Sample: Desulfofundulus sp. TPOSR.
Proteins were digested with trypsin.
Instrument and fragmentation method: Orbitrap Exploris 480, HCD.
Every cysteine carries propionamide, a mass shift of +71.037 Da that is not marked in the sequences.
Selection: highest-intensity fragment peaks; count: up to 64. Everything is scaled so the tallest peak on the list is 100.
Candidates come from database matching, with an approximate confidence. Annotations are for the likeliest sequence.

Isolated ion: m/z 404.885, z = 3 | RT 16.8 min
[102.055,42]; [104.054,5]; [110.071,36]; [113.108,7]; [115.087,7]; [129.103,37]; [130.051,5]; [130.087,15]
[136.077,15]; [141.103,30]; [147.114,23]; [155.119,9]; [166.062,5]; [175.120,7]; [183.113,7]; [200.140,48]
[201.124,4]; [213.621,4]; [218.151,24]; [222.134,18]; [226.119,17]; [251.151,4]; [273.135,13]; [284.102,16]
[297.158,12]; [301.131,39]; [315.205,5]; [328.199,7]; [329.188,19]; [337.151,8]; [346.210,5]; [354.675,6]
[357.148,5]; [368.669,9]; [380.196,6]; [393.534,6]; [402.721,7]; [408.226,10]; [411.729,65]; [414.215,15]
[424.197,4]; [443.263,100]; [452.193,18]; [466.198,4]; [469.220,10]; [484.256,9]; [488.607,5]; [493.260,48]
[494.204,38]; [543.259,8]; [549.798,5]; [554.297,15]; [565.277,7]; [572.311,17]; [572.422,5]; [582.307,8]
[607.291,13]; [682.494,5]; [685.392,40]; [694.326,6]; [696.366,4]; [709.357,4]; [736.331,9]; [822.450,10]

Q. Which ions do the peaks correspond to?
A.
- 147.114: y1
- 218.151: y2
- 346.210: y3
- 443.263: y4
- 222.134: y4++
- 572.311: y5
- 685.392: y6
- 822.450: y7
- 411.729: y7++
- 493.260: y8++
- 549.798: y9++
- 129.103: y1-H2O
- 130.087: y1-NH3
- 201.124: y2-NH3
- 328.199: y3-H2O
- 213.621: y4-NH3++
- 554.297: y5-H2O
- 402.721: y7-H2O++
- 484.256: y8-H2O++
- 200.140: a2
- 226.119: internal PQ
- 251.151: internal HI
- 273.135: internal YH-CO
- 297.158: internal PQA
- 301.131: internal YH
- 380.196: internal HIE
- 414.215: internal LYH
- 543.259: internal YHIE
- 102.055: imm(E)
- 110.071: imm(H)
- 136.077: imm(Y)

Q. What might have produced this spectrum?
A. NLYHIEPQAK (99%)